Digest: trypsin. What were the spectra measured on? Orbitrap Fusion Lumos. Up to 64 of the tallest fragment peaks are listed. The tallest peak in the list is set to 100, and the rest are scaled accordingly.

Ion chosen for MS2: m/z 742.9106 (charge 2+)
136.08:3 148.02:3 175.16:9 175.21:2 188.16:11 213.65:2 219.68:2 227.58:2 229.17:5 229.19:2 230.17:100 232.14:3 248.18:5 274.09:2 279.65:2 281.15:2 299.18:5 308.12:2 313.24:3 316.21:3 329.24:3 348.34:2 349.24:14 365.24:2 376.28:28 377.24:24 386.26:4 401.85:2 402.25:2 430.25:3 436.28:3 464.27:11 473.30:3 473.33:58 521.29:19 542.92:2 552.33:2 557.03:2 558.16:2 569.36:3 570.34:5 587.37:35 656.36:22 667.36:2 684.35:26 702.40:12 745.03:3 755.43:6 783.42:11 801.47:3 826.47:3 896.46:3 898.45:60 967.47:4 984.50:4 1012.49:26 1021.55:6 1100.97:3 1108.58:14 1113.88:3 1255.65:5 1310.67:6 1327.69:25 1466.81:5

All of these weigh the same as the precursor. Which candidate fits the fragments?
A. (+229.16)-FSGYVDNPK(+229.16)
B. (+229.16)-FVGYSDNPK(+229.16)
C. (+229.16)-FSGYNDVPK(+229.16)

Option A.

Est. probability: 99%
Peak labels: {"136.08": "imm Y", "230.17": "intact tag", "308.12": "internal SGY", "349.24": "a1+", "376.28": "y1+", "377.24": "b1+", "436.28": "a2+", "464.27": "b2+", "473.33": "y2+", "521.29": "b3+", "569.36": "y3-H2O+", "570.34": "y3-NH3+", "587.37": "y3+", "656.36": "a4+", "684.35": "b4+", "702.40": "y4+", "755.43": "a5+", "783.42": "b5+", "801.47": "y5+", "898.45": "b6+", "984.50": "a7+", "1012.49": "b7+", "1021.55": "y7+", "1108.58": "y8+"}